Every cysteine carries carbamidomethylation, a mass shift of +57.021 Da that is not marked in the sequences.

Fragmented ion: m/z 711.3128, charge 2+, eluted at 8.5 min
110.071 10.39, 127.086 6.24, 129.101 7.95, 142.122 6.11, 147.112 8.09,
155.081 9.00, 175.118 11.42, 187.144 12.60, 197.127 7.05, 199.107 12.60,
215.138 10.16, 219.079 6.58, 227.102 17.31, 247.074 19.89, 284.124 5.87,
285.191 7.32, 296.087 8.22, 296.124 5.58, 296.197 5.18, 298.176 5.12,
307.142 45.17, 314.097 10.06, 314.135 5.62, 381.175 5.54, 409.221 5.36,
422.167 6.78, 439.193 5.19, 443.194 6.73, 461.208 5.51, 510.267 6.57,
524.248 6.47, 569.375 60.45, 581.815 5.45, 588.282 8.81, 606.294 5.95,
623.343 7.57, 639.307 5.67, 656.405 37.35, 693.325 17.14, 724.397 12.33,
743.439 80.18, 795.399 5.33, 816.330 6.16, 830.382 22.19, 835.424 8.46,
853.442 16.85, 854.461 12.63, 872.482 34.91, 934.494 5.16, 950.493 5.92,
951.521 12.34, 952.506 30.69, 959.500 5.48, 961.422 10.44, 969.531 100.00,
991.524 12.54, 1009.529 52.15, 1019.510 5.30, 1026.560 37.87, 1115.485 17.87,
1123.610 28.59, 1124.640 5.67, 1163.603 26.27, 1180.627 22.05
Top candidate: MDLTMHSALDCK
Certainty: 50%
Other candidates: MDLTMHSAIDCK 50%
Leucine and isoleucine cannot be told apart here.
Observed mass: 1420.611 Da
Fragment annotation, assuming the first: 147.112 [y1], 307.142 [y2], 422.167 [y3], 606.294 [y5], 693.325 [y6], 830.382 [y7], 961.422 [y8], 588.282 [y10++], 247.074 [b2], 461.208 [b4], 816.330 [b7], 1115.485 [b10], 129.101 [y1-H2O], 443.194 [b4-H2O], 219.079 [a2], 110.071 [imm H]
Probable second peptide in the scan: ITTVAHTEVGPGPESSPVVVR, charge 3, m/z 711.38; its peaks: 175.118 [y1], 215.138 [b2], 569.375 [y5], 656.405 [y6], 724.397 [b7], 743.439 [y7], 853.442 [b8], 872.482 [y8], 952.506 [b9], 969.531 [y9], 1009.529 [b10], 1026.560 [y10], 1123.610 [y11], 1163.603 [b12], 1180.627 [y12]

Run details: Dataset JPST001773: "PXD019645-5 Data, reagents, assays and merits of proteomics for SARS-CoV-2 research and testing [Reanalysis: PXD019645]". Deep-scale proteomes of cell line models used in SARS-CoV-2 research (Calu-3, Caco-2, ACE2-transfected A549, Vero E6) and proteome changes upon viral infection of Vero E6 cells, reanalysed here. The sample was digested using trypsin. Data were collected on Orbitrap Fusion Lumos.